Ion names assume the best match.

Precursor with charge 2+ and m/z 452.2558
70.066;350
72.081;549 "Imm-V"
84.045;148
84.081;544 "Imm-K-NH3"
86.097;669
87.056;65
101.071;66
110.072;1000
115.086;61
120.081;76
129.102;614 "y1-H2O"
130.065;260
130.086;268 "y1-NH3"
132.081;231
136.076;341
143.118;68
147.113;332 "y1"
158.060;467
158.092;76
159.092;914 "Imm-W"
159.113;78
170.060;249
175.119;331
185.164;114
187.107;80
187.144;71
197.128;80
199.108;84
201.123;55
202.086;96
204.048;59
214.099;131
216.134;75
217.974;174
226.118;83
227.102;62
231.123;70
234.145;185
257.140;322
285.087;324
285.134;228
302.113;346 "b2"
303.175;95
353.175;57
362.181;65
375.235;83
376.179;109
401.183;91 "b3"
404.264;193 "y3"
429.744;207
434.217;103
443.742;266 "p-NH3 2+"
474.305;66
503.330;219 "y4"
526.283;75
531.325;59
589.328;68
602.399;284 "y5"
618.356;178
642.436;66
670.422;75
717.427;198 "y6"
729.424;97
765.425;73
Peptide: WDVVTRK, probability 0.99
Molecular formula: C41H66N12O11
Calculated monoisotopic mass: 902.4974 Da
Precursor error: -0.4 ppm
Bonds covered: 5 of 6
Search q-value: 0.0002
Protein match: Activating signal cointegrator 1 complex subunit 3 (Ascc3, E9PZJ8)
Location: 589-595
Residues the ladder does not order: T5-R6

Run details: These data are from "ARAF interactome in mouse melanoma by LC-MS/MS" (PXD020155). organism=Mus musculus. Sample conditions: strain: NRAS-mutated mouse melanoma cells; material: cultured melanoma cells; medium: HAM F-12 with 10% fetal bovine serum; extract: anti-ARAF immunoprecipitation, on-bead tryptic digest. The digestion used trypsin. Mass spectrometer: Q Exactive HF-X. Fragmentation method: HCD.